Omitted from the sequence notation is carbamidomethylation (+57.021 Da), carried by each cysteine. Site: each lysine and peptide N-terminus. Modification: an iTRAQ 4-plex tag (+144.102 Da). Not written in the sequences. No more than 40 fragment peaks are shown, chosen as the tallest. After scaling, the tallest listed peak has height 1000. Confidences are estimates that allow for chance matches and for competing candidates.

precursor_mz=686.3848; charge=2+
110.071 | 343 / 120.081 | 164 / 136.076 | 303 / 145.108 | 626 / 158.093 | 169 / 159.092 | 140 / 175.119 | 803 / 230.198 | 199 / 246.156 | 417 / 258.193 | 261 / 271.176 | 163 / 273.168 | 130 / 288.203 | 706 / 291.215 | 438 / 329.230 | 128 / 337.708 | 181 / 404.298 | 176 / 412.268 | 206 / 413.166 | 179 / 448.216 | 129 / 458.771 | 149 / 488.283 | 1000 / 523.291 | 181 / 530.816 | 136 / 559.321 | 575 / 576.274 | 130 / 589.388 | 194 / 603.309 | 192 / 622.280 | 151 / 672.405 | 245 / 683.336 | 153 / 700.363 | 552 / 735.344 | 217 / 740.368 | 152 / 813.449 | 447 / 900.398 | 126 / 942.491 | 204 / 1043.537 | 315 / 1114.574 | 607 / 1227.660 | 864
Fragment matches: 175.119 (y1 +R); 288.203 (y2 +L); 488.283 (y4 +AE); 603.309 (y5 +D); 700.363 (y6 +P); 813.449 (y7 +L); 942.491 (y8 +E); 1043.537 (y9 +T); 1114.574 (y10 +A); 258.193 (b1 +L); 329.230 (b2 +A); 559.321 (b4 +TE); 672.405 (b5 +L); 158.093 (y1-NH3); 271.176 (y2-NH3); 683.336 (y6-NH3); 412.268 (b3-H2O); 230.198 (a1); 413.166 (int PDAE); 145.108 (intact tag)
Interpretation: LATELPDAELR
How sure: confident
Mods: only the fixed ones | Theoretical neutral mass: 1370.7527 Da | Precursor error: +1.7 ppm | Matched intensity: 62% | Backbone bonds with an ion: 9 of 10 | Source protein: Cullin-5 (Cul5, Q9D5V5) | Protein positions: 621-631 | Measured neutral mass: 1370.755 Da | Order taken from the database: A8-E9

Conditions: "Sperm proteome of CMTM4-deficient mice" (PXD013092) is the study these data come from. The sample under study is from Mus musculus. Experimental condition: material: sperm; itraq mix: Cmtm4 knockout and wild type. Digestion of the proteins employed trypsin. Instrument for these spectra: Q Exactive.